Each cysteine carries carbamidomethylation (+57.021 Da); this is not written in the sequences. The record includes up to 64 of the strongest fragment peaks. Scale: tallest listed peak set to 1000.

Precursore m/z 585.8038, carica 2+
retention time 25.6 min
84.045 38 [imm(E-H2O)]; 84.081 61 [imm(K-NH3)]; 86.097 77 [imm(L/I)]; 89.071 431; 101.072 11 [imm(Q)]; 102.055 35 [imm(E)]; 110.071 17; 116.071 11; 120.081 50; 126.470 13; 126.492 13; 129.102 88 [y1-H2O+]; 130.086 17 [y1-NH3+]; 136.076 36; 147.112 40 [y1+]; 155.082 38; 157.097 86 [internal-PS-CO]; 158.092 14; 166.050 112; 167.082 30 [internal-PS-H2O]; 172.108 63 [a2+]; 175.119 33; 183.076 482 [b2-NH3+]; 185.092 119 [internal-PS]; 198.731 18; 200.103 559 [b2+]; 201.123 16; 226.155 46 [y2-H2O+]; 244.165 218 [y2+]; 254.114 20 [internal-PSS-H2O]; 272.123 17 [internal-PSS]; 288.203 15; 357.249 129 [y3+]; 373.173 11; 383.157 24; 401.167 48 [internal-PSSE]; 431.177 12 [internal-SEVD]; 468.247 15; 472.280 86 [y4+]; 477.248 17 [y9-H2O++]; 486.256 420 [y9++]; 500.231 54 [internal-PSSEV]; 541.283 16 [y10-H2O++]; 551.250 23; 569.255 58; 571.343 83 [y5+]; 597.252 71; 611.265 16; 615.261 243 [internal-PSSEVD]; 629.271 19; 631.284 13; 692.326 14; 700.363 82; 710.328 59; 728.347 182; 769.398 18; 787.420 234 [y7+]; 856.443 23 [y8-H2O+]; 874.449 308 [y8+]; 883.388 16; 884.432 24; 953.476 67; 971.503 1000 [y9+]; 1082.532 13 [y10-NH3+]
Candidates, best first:
1) AQPSSEVDLPK (confidence 0.99)
Mods: none | Elemental formula: C50H83N13O19 | Calculated monoisotopic mass: 1169.5928 Da | Backbone bonds with an ion: 8 of 10 | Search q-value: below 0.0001 | Protein: YTH domain-containing protein (SMACR_04231, A0A8S8ZUC8) | Observed mass: 1169.593 Da | Residues whose order the peaks leave open: A1-Q2, S5-E6

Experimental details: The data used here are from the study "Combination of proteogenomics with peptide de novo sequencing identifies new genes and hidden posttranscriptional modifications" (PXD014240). The sample under study is from Sordaria macrospora. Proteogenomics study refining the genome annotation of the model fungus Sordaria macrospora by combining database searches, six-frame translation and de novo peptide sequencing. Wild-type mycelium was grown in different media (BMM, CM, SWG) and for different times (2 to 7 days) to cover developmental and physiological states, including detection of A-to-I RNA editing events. The sample: strain: R19027 (wild type); genotype: wild type; genome: PRJNA391581; material: mycelium; time: 7 days; medium: BMM liquid medium; method: trypsin digestion, pH 8. Peptides were generated by digestion with trypsin.